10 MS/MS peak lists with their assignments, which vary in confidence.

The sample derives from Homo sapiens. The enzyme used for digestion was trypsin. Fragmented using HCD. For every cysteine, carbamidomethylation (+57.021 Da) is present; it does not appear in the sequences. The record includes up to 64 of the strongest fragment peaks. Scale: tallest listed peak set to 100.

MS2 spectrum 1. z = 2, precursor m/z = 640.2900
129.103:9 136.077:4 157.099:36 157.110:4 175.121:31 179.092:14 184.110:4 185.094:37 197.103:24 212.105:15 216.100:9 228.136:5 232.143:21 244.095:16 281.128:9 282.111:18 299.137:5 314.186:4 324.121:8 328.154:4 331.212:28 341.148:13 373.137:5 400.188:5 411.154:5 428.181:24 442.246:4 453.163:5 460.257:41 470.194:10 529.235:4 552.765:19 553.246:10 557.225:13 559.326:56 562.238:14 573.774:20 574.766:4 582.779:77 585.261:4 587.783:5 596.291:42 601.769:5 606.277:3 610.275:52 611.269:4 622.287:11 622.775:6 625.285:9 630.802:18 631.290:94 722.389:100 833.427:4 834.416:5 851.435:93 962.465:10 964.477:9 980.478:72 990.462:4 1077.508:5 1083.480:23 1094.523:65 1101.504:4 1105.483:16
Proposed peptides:
- SPNEEYVEVGR as its M+1 isotope: very likely, 90%
PTMs: none; Formula: C54H83N15O21; Bonds covered: 10 of 10
Explained peaks:
136.077,Y immonium
157.099,a(2)
157.110,y(1)-H2O
175.121,y(1)
184.110,internal PN-CO
185.094,b(2)
212.105,internal PN
216.100,internal NE-CO
232.143,y(2)
244.095,internal NE
281.128,b(3)-H2O
282.111,b(3)-NH3
299.137,b(3)
314.186,y(3)-NH3
331.212,y(3)
341.148,internal PNE
373.137,internal NEE
400.188,a(4)
411.154,b(4)-NH3
428.181,b(4)
442.246,y(4)-H2O
460.257,y(4)
470.194,internal PNEE
557.225,b(5)
559.326,y(5)
587.783,y(10)-NH3++
596.291,y(10)++
630.802,precursor-H2O++
631.290,precursor-NH3++
722.389,y(6)
833.427,y(7)-H2O
834.416,y(7)-NH3
851.435,y(7)
962.465,y(8)-H2O
980.478,y(8)
1094.523,y(9)

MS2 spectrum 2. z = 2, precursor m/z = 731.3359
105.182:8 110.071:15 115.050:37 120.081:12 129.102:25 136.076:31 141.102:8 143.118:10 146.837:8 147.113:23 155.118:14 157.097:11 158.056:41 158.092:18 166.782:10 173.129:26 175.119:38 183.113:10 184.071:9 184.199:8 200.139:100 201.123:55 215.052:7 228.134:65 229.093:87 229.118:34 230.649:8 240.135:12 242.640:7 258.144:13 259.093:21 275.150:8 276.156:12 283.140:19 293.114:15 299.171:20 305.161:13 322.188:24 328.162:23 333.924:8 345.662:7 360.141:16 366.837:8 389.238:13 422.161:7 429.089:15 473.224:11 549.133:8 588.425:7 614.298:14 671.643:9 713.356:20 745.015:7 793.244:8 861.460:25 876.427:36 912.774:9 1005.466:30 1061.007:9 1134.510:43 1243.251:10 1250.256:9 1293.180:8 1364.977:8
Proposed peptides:
- (+43.01)-NAVEEYVYEFR: near certain, 99%
PTMs: carbamylation on the N-terminus; Formula: C66H92N16O22; Bonds covered: 9 of 10
Explained peaks:
120.081,F immonium
136.076,Y immonium
158.056,b(1)
158.092,y(1)-NH3
175.119,y(1)
229.093,b(2)
305.161,y(2)-NH3
322.188,y(2)
328.162,b(3)
614.298,y(4)
713.356,y(5)
876.427,y(6)
1005.466,y(7)
1134.510,y(8)

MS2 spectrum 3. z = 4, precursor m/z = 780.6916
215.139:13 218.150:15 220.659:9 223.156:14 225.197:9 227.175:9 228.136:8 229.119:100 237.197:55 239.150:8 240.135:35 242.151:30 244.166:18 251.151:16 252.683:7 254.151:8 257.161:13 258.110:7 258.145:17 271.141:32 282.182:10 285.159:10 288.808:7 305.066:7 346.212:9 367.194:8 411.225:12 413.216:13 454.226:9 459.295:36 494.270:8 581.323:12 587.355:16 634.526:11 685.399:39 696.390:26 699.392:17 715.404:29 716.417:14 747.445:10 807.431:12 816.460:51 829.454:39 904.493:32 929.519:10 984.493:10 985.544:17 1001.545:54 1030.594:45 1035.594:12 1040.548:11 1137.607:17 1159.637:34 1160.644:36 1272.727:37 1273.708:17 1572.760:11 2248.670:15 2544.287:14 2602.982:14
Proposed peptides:
- EVLPALENNKEQIQKIIETLTQQLQAK: very likely, 90%
PTMs: none; Formula: C137H235N37O45; Bonds covered: 10 of 26
Explained peaks:
218.150,y(2)
229.119,b(2)
282.182,internal LPA
346.212,y(3)
411.225,internal PALE
459.295,y(4)
587.355,y(5)
715.404,y(6)
816.460,y(7)
1030.594,y(9)
1159.637,y(10)
1160.644,y(10) iso1
1272.727,y(11)

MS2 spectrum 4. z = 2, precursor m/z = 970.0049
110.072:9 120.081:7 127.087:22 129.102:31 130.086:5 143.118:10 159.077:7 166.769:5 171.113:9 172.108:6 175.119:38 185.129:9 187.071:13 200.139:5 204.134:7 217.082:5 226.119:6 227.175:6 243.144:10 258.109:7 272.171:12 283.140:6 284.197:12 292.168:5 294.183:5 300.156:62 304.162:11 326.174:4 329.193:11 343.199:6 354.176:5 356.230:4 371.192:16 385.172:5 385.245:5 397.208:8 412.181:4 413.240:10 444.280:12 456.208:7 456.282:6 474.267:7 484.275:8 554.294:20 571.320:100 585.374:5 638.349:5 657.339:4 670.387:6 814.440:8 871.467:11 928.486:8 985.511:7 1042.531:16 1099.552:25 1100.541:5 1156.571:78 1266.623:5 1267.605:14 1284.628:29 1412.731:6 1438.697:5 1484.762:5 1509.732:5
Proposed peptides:
- GEIIAK(+43.01)QGGGGGGGSVPGIER: near certain, 99%
PTMs: carbamylation on K6; Formula: C80H135N27O29; Bonds covered: 17 of 20
Explained peaks:
143.118,internal GI-CO
159.077,a(2)
171.113,internal GI
175.119,y(1)
185.129,internal IA
187.071,b(2)
227.175,internal II
243.144,internal AK(+43.01)
300.156,b(3)
304.162,y(2)
356.230,internal IAK(+43.01)
385.245,a(4)
397.208,internal PGIE
413.240,b(4)
456.282,a(5)
474.267,y(4)
484.275,b(5)
554.294,y(5)-NH3
571.320,y(5)
638.349,b(6)-NH3
670.387,y(6)
814.440,y(8)
871.467,y(9)
928.486,y(10)
985.511,y(11)
1042.531,y(12)
1099.552,y(13)
1156.571,y(14)
1266.623,y(15)-H2O
1267.605,y(15)-NH3
1284.628,y(15)
1438.697,y(16)-NH3
1509.732,y(17)-NH3

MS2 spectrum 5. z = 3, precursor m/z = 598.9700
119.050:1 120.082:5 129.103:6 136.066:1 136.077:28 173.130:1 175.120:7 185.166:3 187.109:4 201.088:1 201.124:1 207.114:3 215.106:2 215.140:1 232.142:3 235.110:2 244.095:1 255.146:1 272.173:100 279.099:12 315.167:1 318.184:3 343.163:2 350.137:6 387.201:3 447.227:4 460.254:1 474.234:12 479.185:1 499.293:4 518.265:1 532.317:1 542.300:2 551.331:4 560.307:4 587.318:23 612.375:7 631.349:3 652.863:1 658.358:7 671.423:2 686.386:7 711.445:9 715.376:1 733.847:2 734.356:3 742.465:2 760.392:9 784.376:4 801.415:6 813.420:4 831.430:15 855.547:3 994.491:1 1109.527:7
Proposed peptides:
- (+42.01)-FKEIAEAYDVLSDPR: near certain, 99%
PTMs: acetylation on the N-terminus; Formula: C81H123N19O27; Bonds covered: 13 of 14
Explained peaks:
120.082,F immonium
136.077,Y immonium
173.130,internal LS-CO
175.120,y(1)
187.109,internal DV-CO
201.088,internal AE
201.124,internal LS
207.114,internal AY-CO
215.106,internal DV
235.110,internal AY
255.146,y(2)-NH3
272.173,y(2)
279.099,internal YD
318.184,b(2)
350.137,internal AYD
387.201,y(3)
447.227,b(3)
474.234,y(4)
518.265,y(9)++
532.317,a(4)
542.300,b(4)-H2O
560.307,b(4)
587.318,y(5)
631.349,b(5)
686.386,y(6)
760.392,b(6)
801.415,y(7)
813.420,b(7)-H2O
831.430,b(7)
994.491,b(8)
1109.527,b(9)

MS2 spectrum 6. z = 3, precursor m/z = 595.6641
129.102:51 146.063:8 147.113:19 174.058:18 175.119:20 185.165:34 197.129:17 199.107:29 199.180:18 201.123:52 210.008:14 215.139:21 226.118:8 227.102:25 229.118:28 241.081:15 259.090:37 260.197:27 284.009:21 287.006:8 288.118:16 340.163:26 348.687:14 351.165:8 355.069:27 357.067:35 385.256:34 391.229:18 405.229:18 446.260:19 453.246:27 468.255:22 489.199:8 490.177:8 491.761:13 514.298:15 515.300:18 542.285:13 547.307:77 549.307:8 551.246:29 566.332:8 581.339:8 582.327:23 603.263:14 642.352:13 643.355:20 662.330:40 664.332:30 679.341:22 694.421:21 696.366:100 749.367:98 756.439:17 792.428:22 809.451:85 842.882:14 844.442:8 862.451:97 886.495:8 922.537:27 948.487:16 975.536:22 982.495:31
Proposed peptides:
- DLKPQNLLISDTGELK as its M+1 isotope: very likely, 90%
PTMs: none; Formula: C78H134N20O27; Bonds covered: 11 of 15
Explained peaks:
129.102,y(1)-H2O
147.113,y(1)
201.123,a(2)
226.118,internal PQ
229.118,b(2)
260.197,y(2)
288.118,internal TGE
340.163,internal PQN
348.687,b(6)++
405.229,b(7)++
446.260,y(4)
453.246,internal PQNL
468.255,internal KPQN
547.307,y(5)
566.332,internal PQNLL
582.327,b(5)
662.330,y(6)
679.341,b(6)-NH3
696.366,b(6)
749.367,y(7)
792.428,b(7)-NH3
809.451,b(7)
844.442,y(8)-H2O
862.451,y(8)
922.537,b(8)
975.536,y(9)

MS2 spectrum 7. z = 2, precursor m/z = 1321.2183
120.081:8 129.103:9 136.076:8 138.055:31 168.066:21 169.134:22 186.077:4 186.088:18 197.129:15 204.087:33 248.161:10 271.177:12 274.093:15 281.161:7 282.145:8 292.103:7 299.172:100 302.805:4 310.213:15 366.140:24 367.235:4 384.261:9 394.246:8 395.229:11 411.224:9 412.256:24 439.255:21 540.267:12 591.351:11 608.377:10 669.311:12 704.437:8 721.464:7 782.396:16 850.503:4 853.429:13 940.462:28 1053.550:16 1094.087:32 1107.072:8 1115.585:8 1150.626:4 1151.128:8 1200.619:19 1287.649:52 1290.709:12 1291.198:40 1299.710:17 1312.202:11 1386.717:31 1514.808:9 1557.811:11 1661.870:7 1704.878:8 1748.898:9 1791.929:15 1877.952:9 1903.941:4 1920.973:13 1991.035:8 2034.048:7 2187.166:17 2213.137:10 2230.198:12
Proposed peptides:
- QGLLPVLESFK(+43.01)VSFLSALEEYTK: near certain, 99%
PTMs: carbamylation on K11; Formula: C123H193N27O37; Bonds covered: 19 of 22
Explained peaks:
120.081,F immonium
129.103,y(1)-H2O
136.076,Y immonium
169.134,internal PV-CO
186.088,b(2)
197.129,internal PV
248.161,y(2)
271.177,a(3)
281.161,b(3)-H2O
282.145,b(3)-NH3
299.172,b(3)
310.213,internal LPV
384.261,a(4)
394.246,b(4)-H2O
395.229,b(4)-NH3
411.224,y(3)
412.256,b(4)
439.255,internal PVLE
540.267,y(4)
591.351,b(6)-NH3
608.377,b(6)
669.311,y(5)
704.437,b(7)-NH3
721.464,b(7)
782.396,y(6)
850.503,b(8)
853.429,y(7)
940.462,y(8)
1053.550,y(9)
1107.072,y(19)-NH3++
1115.585,y(19)++
1200.619,y(10)
1287.649,y(11)
1312.202,precursor-H2O++
1386.717,y(12)
1557.811,y(13)
1704.878,y(14)
1791.929,y(15)
1903.941,y(16)-NH3
1920.973,y(16)
2034.048,y(17)
2213.137,y(19)-NH3

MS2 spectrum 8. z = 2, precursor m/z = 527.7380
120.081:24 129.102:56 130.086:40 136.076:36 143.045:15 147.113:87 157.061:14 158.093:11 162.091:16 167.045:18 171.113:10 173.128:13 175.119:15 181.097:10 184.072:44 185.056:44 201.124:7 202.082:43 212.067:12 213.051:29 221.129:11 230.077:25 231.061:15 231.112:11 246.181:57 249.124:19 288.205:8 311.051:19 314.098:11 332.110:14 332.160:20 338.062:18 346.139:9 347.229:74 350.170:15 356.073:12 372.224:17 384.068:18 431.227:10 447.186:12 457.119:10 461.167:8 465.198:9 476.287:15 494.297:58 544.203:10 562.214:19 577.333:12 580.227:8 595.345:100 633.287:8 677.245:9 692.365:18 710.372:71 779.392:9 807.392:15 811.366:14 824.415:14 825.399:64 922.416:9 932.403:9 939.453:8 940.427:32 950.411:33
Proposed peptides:
- NDN(+0.98)DTFTVK: very likely, 95%
PTMs: deamidation on N3; Formula: C44H67N11O19; Bonds covered: 8 of 8
Explained peaks:
120.081,F immonium
129.102,y(1)-H2O
130.086,y(1)-NH3
147.113,y(1)
173.128,internal TV-CO
201.124,internal TV
202.082,a(2)
212.067,b(2)-H2O
213.051,b(2)-NH3
221.129,internal TF-CO
230.077,b(2)
231.061,internal DN(+0.98)
231.112,internal TF-H2O
246.181,y(2)
249.124,internal TF
314.098,internal N(+0.98)DT-H2O
332.110,internal N(+0.98)DT
332.160,internal TFT-H2O
347.229,y(3)
350.170,internal TFT
465.198,internal DTFT
476.287,y(4)-H2O
494.297,y(4)
577.333,y(5)-H2O
595.345,y(5)
692.365,y(6)-H2O
710.372,y(6)
807.392,y(7)-H2O
825.399,y(7)
922.416,y(8)-H2O
940.427,y(8)

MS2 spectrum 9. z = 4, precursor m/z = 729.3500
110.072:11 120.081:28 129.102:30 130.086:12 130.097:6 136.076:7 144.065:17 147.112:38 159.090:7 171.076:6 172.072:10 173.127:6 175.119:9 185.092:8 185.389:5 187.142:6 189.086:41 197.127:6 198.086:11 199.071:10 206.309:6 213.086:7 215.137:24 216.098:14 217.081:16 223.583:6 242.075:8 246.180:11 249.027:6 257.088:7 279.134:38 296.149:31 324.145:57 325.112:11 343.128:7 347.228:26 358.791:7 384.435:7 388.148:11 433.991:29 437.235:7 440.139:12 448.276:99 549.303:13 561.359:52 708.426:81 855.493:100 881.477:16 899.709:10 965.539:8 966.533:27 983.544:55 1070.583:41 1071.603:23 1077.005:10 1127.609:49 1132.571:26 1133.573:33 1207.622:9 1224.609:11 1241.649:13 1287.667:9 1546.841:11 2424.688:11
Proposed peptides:
- HYGPGWVSMAN(+0.98)AGKDTNGSQFFITTVK: likely, 65%
- HYGPGWVSMANAGKDTNGSQFFITTVK as its M+1 isotope: long shot, 20%
- HYGPGWVSMANAGKDTN(+0.98)GSQFFITTVK: long shot, 5%
Explained peaks, taking the likeliest candidate:
110.072,H immonium
120.081,F immonium
129.102,y(1)-H2O
130.086,y(1)-NH3
136.076,Y immonium
147.112,y(1)
159.090,W immonium
172.072,internal NG
187.142,internal IT-CO
189.086,internal DT-CO
197.127,internal IT-H2O
198.086,internal TN-H2O
199.071,internal DT-H2O
215.137,internal IT
216.098,internal TN
217.081,internal DT
246.180,y(2)
347.228,y(3)
388.148,internal DTNG
448.276,y(4)
561.359,y(5)
708.426,y(6)
855.493,y(7)
965.539,y(8)-H2O
966.533,y(8)-NH3
983.544,y(8)
1070.583,y(9)
1127.609,y(10)
1241.649,y(11)

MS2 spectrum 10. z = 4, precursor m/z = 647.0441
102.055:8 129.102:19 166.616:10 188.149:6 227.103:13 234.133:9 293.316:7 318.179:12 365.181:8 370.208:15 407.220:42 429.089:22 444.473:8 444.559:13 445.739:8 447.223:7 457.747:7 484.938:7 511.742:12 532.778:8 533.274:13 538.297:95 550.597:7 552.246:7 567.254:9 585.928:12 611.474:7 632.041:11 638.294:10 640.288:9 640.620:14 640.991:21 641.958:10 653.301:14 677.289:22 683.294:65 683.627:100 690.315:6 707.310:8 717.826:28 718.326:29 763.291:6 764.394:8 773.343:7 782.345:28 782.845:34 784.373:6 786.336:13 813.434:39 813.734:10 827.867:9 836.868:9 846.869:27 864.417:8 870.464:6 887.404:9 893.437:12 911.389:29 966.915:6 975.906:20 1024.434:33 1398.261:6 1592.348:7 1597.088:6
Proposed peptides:
- KSGPPAPEEEEEEERQSGNTEQK: very likely, 90%
PTMs: none; Formula: C104H165N31O46; Bonds covered: 9 of 22
Explained peaks:
102.055,E immonium
129.102,y(1)-H2O
227.103,internal PE
234.133,b(5)++
318.179,b(7)++
370.208,b(4)
447.223,b(9)++
511.742,b(10)++
538.297,b(6)
567.254,b(11)-H2O++
653.301,y(11)++
683.294,y(17)+++
683.627,y(17)+++ iso1
717.826,y(12)++
718.326,y(12)++ iso1
764.394,b(8)
773.343,y(13)-H2O++
782.345,y(13)++
782.845,y(13)++ iso1
846.869,y(14)++
893.437,b(9)
911.389,y(15)++
966.915,y(16)-H2O++
975.906,y(16)++
1024.434,y(17)++